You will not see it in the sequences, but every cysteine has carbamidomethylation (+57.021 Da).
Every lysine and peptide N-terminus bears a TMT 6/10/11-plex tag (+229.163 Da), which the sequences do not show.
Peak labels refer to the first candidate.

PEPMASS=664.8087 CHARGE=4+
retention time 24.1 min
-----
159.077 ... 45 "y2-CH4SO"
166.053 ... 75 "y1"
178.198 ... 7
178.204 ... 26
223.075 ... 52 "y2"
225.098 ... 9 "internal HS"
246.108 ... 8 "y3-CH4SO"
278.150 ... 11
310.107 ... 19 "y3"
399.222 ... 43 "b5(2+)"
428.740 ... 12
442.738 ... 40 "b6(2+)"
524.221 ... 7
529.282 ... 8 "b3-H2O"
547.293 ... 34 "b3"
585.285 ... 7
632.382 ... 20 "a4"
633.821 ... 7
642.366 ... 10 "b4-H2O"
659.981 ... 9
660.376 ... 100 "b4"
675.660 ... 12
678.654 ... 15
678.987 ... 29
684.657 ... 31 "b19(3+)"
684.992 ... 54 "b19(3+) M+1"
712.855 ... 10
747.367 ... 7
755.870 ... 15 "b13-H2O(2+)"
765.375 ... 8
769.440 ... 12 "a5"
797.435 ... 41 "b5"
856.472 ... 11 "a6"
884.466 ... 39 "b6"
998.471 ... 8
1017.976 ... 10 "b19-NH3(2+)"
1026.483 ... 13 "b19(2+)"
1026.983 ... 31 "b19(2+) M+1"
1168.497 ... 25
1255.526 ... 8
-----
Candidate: ETSLHSPSNTSASHSQGGGPPTSGM(+15.99)
Match confidence: 90%
Modifications: oxidation on M25
Chemical formula: C104[13C]4H171N32[15N]O43S
Explained intensity: 78%
From protein: Synaptophysin-like protein 1 (Sypl1, O09117)
Residues: 237-261
Taxon: Mus musculus
Residues the ladder does not order: E1-S3, P7-G19, P20-T22

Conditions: Biological source: Mus musculus. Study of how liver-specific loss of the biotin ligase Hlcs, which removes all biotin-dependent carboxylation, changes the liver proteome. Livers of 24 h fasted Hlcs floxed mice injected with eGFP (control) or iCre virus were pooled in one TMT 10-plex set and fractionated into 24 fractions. Conditions of this sample: run type: fraction series; material: liver; genotype: Hlcs floxed; time: 24 h fasted; tmt mix: eGFP-injected control and iCre-injected Hlcs liver knockout; fraction: 7. Protease used: trypsin. Instrument: Orbitrap Fusion Lumos, HCD.